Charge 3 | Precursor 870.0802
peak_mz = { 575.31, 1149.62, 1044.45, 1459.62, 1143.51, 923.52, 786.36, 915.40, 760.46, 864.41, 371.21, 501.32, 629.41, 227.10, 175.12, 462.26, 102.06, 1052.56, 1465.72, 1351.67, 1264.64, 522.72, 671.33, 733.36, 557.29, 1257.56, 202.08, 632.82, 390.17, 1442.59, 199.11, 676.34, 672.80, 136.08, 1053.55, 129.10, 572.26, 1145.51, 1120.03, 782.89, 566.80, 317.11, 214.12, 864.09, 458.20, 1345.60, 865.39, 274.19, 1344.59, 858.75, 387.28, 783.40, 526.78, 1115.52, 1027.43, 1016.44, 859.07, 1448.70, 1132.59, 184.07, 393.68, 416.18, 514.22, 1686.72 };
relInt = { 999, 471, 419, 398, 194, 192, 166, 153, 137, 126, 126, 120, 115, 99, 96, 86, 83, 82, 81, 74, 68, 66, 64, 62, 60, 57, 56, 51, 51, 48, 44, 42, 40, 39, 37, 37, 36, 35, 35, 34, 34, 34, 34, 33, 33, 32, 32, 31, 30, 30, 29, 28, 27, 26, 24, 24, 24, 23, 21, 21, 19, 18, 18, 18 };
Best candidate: RVDWNDEEVNSDPEYMKNLVR
Assignment confidence: 0.99
Mods: none; Monoisotopic mass: 2607.2024 Da; Explained intensity: 94%; Bond coverage: 18 of 20; From protein: Phosphoenolpyruvate synthase (C3Y92_12885, A0A4P6HLI7); Position in protein: 102-122; Precursor neutral mass: 2607.219 Da
What each peak is:
102.06  Imm-E
136.08  Imm-Y
175.12  y1
184.07  int(NS-18)
199.11  int(PE-28)
202.08  int(NS)
214.12  int(VN)
227.10  int(PE)
274.19  y2
317.11  int(NSD)
371.21  b3
387.28  y3
390.17  int(PEY)
393.68  b6^2
416.18  int(VNSD)
458.20  b7^2
462.26  y7^2
501.32  y4
522.72  b8^2
526.78  y8^2
557.29  b4
566.80  y9-17^2
572.26  b9^2
575.31  y9^2
629.41  y5
632.82  y10^2
671.33  b5
672.80  b11^2
676.34  y11^2
733.36  y12^2
760.46  y6
782.89  y13^2
786.36  b6
864.41  prec-17^3
915.40  b7
923.52  y7
1016.44  a8
1044.45  b8
1052.56  y8
1115.52  a9
1132.59  y9-17
1143.51  b9
1149.62  y9
1257.56  b10
1264.64  y10
1344.59  b11
1345.60  b11 iso1
1351.67  y11
1442.59  b12-17
1448.70  y12-17
1459.62  b12
1465.72  y12

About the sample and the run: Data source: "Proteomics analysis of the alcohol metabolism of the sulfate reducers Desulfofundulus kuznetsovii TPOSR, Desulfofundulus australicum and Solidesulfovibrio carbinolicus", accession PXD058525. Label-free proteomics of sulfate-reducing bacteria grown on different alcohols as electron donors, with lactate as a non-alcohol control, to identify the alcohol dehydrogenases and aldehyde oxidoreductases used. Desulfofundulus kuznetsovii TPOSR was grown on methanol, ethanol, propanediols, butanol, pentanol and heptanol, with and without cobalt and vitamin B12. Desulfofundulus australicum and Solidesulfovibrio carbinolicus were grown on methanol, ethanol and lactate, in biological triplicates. Conditions of this sample: material: cells; genotype: wild type; treatment: electron donor: ethanol; dose: 20 mM; medium: sulfate basal medium with cobalt and vitamin B12; time: mid-exponential phase. Digestion enzyme: trypsin. The peptide ions were fragmented by HCD; the mass spectrometer was Orbitrap Exploris 480.